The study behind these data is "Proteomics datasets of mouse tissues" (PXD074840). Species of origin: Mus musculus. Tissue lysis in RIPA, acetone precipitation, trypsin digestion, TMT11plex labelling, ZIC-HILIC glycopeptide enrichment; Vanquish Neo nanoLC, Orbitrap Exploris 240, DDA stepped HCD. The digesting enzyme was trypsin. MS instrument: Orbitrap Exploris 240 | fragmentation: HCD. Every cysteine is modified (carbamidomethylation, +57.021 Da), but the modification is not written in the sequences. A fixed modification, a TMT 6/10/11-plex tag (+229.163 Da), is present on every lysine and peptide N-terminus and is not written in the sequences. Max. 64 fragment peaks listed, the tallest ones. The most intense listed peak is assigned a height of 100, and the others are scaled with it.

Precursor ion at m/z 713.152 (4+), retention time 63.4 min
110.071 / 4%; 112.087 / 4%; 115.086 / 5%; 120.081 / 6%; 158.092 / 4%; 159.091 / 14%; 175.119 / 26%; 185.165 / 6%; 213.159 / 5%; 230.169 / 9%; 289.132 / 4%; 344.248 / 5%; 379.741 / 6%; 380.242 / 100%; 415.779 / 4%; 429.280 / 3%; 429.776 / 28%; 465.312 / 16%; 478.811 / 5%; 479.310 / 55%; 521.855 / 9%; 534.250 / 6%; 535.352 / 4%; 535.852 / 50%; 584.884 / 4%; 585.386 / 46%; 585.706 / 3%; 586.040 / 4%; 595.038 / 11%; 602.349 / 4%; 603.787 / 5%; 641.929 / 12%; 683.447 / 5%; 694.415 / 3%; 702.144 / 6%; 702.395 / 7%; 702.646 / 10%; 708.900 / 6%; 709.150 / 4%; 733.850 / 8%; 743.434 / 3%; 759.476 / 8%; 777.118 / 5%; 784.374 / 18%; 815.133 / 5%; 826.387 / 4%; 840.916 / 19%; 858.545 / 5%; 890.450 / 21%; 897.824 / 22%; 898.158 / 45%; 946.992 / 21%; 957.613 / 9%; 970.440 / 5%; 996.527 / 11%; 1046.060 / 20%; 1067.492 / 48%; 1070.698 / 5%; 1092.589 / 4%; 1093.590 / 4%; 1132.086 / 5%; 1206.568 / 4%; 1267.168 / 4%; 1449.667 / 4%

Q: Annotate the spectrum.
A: y1+ 175.119; y7+ 826.387; y9+ 970.440; y10+ 1067.492; y10++ 534.250; y13++ 733.850; y14++ 784.374; y15++ 840.916; y16++ 890.450; y17++ 946.992; y18++ 996.527; y19++ 1046.060; y21++ 1132.086; b3+ 759.476; b3++ 380.242; b4+ 858.545; b4++ 429.776; b5+ 957.613; b5++ 479.310; b6+ 1070.698; b6++ 535.852; b7++ 585.386; b8++ 641.929; b12+++ 595.038; b16+++ 694.415; b17+++ 743.434; b18+++ 777.118; b19+++ 815.133; y1-NH3+ 158.092; y2-NH3+ 289.132; y11-NH3+ 1206.568; y11-NH3++ 603.787; y13-NH3+ 1449.667; b9-H2O++ 683.447; precursor-NH3++++ 708.900; internal-VI-CO 185.165; internal-VI 213.159; immonium R-NH3 112.087; immonium F 120.081; immonium W 159.091; intact tag 230.169; precursor-NH3++++ M+1 709.150

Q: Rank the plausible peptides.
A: KGDVVIVLTGWRPGSGFTNTMR
Confidence: almost certain, 99%

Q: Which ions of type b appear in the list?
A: b3, b4, b5, b6, b7, b8, b12, b16, b17, b18 and b19.

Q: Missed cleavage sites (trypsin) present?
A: Missed sites: 1, after K1.